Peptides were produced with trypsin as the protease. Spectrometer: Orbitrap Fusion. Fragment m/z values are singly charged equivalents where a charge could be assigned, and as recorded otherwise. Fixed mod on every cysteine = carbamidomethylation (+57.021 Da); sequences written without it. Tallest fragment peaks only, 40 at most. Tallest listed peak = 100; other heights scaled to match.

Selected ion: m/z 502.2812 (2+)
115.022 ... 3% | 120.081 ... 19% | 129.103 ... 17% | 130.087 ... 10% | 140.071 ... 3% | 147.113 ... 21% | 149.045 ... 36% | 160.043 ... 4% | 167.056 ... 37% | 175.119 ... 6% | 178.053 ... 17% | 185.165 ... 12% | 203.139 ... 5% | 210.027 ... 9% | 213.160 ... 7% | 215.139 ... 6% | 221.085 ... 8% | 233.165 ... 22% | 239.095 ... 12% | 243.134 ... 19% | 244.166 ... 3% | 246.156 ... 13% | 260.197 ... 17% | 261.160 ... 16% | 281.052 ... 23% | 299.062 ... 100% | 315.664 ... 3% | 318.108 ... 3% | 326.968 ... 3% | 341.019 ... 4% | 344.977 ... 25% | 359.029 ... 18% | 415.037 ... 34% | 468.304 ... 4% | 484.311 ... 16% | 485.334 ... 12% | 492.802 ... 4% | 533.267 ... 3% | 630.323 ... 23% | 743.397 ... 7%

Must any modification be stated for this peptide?
No reportable modification.

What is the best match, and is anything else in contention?
LFLPTADAR
How sure: very high
Competing matches: none

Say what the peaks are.
120.081: immonium F
175.119: y1
233.165: a2
246.156: y2
261.160: b2
315.664: y6(2+)
533.267: y5
630.323: y6
743.397: y7

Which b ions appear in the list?
b2.

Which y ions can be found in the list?
y1, y2, y5, y6 and y7.

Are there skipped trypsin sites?
No missed cleavages.

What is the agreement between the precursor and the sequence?
The error is -2.0 ppm relative to the theoretical m/z of 502.2822.